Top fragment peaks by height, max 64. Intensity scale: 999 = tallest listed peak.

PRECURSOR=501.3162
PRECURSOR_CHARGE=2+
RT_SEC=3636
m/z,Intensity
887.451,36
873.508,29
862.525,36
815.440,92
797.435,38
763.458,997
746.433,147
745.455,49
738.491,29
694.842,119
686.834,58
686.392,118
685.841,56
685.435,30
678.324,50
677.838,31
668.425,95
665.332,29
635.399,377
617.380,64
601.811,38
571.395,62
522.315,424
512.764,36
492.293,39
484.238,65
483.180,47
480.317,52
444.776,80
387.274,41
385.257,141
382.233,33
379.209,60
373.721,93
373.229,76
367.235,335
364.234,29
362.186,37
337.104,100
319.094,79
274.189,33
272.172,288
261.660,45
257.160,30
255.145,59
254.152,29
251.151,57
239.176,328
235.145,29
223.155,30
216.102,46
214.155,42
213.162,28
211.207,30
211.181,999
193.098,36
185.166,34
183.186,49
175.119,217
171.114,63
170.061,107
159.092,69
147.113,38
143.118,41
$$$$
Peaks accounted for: 211.181: a2 | 763.458: y6 | 522.315: y4 | 635.399: y5 | 367.235: b3 | 239.176: b2 | 272.172: y2 | 175.119: y1 | 746.433: y6-17 | 385.257: y3 | 373.721: y6-17^2 | 617.380: b5 | 379.209: int QIH | 255.145: y2-17 | 251.151: int IH | 480.317: b4 | 261.660: y4^2 | 492.293: int QIHI | 862.525: y7 | 382.233: y6^2 | 223.155: int IH-28 | 364.234: int IHI
Best match: [Delta:H(2)C(2)]-LVQIHIPR 85%
Precursor error: -0.3 ppm
Matched intensity: 69%
Bond coverage: 7 of 7
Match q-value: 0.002
Source protein: Alpha-1-antitrypsin 1-2 (Serpina1b, P22599)
Position in protein: 301-308
Residues whose order the peaks leave open: none

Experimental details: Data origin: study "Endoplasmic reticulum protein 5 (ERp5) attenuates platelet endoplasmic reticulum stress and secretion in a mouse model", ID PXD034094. Taxonomy: Mus musculus. Experimental condition: genotype: wild type; material: platelet releasate; treatment: thrombin 0.5 U/ml; time: 5 min; sex: male. Proteins were cut into peptides with trypsin. MS/MS on Q Exactive HF, fragmentation by HCD.